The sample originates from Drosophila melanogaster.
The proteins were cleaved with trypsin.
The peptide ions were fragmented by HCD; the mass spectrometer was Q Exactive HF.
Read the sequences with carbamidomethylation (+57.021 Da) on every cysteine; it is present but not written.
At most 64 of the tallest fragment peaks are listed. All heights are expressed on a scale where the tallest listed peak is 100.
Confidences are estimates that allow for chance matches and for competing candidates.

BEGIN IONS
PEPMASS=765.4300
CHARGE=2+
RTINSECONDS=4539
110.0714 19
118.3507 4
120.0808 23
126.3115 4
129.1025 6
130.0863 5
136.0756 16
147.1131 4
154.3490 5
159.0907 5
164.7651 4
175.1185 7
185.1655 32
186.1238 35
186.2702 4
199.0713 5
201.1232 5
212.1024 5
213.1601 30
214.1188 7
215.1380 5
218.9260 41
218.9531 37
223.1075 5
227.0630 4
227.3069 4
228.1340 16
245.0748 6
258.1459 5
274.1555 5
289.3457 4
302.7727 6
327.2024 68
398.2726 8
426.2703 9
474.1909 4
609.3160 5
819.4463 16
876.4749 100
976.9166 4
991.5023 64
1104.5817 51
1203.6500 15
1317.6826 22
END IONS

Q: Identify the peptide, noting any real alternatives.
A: VLNVIDGPITWFR
Certainty: confident, 99%

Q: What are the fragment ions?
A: 120.0808: immonium F | 159.0907: immonium W | 175.1185: y1 | 185.1655: a2 | 186.1238: internal NV-CO | 213.1601: b2 | 214.1188: internal NV | 215.1380: internal IT | 228.1340: internal LN | 327.2024: b3 | 398.2726: a4 | 426.2703: b4 | 609.3160: y4 | 819.4463: y6 | 876.4749: y7 | 991.5023: y8 | 1104.5817: y9 | 1203.6500: y10 | 1317.6826: y11

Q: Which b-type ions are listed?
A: b2, b3 and b4.

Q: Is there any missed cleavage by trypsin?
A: Count: 0.